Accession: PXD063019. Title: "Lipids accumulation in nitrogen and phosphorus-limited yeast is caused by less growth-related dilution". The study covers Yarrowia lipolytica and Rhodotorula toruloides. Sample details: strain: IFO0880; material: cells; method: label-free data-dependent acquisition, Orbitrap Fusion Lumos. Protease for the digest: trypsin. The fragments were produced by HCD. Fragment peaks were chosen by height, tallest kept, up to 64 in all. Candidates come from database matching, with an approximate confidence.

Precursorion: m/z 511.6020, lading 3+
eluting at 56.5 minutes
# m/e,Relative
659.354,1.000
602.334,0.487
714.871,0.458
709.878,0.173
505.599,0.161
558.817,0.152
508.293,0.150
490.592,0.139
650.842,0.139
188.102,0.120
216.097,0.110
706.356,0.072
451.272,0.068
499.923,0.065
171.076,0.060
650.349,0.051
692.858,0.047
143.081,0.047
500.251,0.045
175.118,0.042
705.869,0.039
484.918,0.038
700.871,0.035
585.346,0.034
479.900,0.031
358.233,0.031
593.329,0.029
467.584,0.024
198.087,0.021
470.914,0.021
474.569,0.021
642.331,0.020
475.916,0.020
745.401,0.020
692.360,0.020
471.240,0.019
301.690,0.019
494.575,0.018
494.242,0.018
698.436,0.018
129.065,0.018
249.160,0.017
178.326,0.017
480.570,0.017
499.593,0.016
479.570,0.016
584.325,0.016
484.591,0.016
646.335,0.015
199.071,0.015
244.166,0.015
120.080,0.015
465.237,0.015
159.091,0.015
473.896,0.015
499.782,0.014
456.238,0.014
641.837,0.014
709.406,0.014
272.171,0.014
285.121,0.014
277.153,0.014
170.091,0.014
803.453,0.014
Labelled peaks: 159.091 [imm W], 175.118 [y1+], 188.102 [a2+], 198.087 [b2-H2O+], 199.071 [b2-NH3+], 216.097 [b2+], 301.690 [y5++], 358.233 [y6++], 451.272 [y7++], 499.782 [y8-NH3++], 505.599 [precursor-H2O+++], 508.293 [y8++], 558.817 [y9++], 585.346 [y5-NH3+], 593.329 [y10-H2O++], 602.334 [y10++], 650.349 [y11-H2O++], 650.842 [y11-NH3++], 659.354 [y11++], 698.436 [y6-NH3+], 700.871 [y12-H2O++], 709.878 [y12++]
Rank 1: NTNSTNWLSALRR
Confidence: firm, 99%
Alternative assignments: none found
Modifications: none | Molecular formula: C64H105N23O21 | Calculated monoisotopic mass: 1531.7855 Da | Explained intensity: 65% | Cleavages seen: 9 of 12 | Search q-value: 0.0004